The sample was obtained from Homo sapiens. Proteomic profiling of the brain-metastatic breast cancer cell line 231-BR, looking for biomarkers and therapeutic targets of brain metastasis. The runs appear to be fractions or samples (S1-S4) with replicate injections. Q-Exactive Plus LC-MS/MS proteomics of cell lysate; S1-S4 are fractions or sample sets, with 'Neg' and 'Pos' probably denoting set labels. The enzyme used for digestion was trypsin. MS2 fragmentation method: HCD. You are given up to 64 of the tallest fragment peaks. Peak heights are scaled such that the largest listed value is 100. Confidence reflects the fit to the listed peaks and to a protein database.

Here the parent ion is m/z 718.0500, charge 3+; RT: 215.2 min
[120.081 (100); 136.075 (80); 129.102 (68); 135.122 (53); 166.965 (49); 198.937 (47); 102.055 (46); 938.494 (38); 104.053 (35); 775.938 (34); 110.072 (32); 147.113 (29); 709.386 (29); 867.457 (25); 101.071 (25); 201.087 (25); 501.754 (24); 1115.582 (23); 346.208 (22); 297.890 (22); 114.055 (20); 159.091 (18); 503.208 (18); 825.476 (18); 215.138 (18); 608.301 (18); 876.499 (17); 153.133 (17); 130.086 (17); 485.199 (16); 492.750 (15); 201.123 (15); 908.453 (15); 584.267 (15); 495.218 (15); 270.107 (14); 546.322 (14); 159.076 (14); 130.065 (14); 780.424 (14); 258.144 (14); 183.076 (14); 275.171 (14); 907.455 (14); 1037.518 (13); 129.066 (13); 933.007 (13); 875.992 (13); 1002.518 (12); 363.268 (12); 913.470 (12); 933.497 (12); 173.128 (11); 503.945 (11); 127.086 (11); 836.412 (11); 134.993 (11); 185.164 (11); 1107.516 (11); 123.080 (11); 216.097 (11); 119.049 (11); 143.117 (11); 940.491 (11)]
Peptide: [Acetyl]-ASSNTVLMRLVASAYSIAQK
Match confidence: 99%
Precursor mass error: -3.5 ppm | Share of listed intensity explained: 53% | Bond coverage: 16 of 19 | From protein: 3'(2'),5'-bisphosphate nucleotidase 1 (BPNT1, O95861) | Neutral mass: 2151.128 Da | Residues the ladder does not order: L7-R9, S16-I17
What each peak is:
[120.081 (100) <?>; 136.075 (80) <Y immonium>; 129.102 (68) <y1-H2O>; 135.122 (53) <?>; 166.965 (49) <?>; 198.937 (47) <?>; 102.055 (46) <?>; 938.494 (38) <y9>; 104.053 (35) <M immonium>; 775.938 (34) <y14++>; 110.072 (32) <?>; 147.113 (29) <y1>; 709.386 (29) <y6>; 867.457 (25) <y8>; 101.071 (25) <Q immonium>; 201.087 (25) <b2>; 501.754 (24) <b9++>; 1115.582 (23) <b10>; 346.208 (22) <y3>; 297.890 (22) <?>; 114.055 (20) <b1>; 159.091 (18) <?>; 503.208 (18) <b5>; 825.476 (18) <y15++>; 215.138 (18) <?>; 608.301 (18) <?>; 876.499 (17) <y16++ 13C>; 153.133 (17) <?>; 130.086 (17) <y1-NH3>; 485.199 (16) <b5-H2O>; 492.750 (15) <b9-H2O++>; 201.123 (15) <internal TV>; 908.453 (15) <?>; 584.267 (15) <b6-H2O>; 495.218 (15) <?>; 270.107 (14) <b3-H2O>; 546.322 (14) <y5>; 159.076 (14) <internal AS>; 130.065 (14) <?>; 780.424 (14) <y7>; 258.144 (14) <y2-NH3>; 183.076 (14) <b2-H2O>; 275.171 (14) <y2>; 907.455 (14) <?>; 1037.518 (13) <?>; 129.066 (13) <?>; 933.007 (13) <y17++>; 875.992 (13) <y16++>; 1002.518 (12) <?>; 363.268 (12) <?>; 913.470 (12) <?>; 933.497 (12) <?>; 173.128 (11) <internal TV-CO>; 503.945 (11) <?>; 127.086 (11) <?>; 836.412 (11) <?>; 134.993 (11) <?>; 185.164 (11) <?>; 1107.516 (11) <?>; 123.080 (11) <?>; 216.097 (11) <internal NT>; 119.049 (11) <?>; 143.117 (11) <?>; 940.491 (11) <?>]